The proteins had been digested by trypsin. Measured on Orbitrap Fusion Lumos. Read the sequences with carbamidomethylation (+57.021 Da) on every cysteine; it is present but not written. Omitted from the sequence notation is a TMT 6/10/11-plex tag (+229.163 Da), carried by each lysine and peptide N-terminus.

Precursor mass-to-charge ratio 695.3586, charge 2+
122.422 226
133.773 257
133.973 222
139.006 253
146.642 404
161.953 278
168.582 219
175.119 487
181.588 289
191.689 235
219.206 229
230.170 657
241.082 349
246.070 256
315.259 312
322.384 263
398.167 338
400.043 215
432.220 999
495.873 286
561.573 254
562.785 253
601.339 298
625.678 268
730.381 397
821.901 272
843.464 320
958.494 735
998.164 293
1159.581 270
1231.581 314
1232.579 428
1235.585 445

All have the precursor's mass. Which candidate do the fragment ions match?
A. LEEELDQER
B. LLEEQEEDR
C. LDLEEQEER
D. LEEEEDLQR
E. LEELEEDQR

A. Matched ions (b and y): 6 for A, 1 for B, 1 for C, 3 for D and 3 for E.

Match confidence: 95%
Assigned peaks: 432.220 (y3+); 958.494 (b6+); 230.170 (whole tag); 175.119 (y1+); 730.381 (b4+); 843.464 (b5+); 315.259 (a1+); 601.339 (b3+)